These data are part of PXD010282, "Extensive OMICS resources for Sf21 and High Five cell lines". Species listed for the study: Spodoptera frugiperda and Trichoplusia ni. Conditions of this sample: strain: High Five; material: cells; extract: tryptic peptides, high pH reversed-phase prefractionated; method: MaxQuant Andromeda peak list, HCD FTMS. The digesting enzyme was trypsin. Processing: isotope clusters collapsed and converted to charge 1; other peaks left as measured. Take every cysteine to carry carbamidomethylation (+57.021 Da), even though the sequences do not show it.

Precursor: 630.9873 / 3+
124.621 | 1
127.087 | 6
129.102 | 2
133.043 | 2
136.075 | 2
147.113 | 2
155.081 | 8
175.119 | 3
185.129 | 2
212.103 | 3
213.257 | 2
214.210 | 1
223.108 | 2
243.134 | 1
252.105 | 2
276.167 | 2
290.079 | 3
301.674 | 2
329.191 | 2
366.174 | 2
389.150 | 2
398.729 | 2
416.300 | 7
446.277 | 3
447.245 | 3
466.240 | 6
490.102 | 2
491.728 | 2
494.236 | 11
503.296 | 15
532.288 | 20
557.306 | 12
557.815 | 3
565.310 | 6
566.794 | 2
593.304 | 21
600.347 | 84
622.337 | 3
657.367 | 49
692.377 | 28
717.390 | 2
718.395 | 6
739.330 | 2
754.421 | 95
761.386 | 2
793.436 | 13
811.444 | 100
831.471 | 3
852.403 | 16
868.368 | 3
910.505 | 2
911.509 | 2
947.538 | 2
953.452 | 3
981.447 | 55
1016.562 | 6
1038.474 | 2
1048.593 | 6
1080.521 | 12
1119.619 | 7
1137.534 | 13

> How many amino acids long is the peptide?
18 residues long.

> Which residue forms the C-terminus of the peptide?
It is arginine (R).

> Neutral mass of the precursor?
The calculation (m/z − 1.00728) × 3 returns 1889.940 Da.

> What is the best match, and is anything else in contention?
IENHVVCEVGPGPGGITR - 0.99

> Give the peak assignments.
127.09 → int(GP-CO)
133.04 → imm. C(cam)
155.08 → int(GP)
175.12 → y1
212.10 → int(GPG)
243.13 → b2
276.17 → y2
290.08 → int(CE)
329.19 → y7++
389.15 → int(VCE)
446.28 → y4
447.25 → y10-NH3++
466.24 → a4
494.24 → b4
503.30 → y5
565.31 → a5
593.30 → b5
600.35 → y6
657.37 → y7
692.38 → b6
754.42 → y8
793.44 → y9-H2O
811.44 → y9
852.40 → b7
910.51 → y10
911.51 → y10 iso1
953.45 → a8
981.45 → b8
1080.52 → b9
1137.53 → b10

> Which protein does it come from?
rRNA adenine N(6)-methyltransferase (LOC113497794, A0A7E5VYC4, Trichoplusia ni), residues 54 to 71.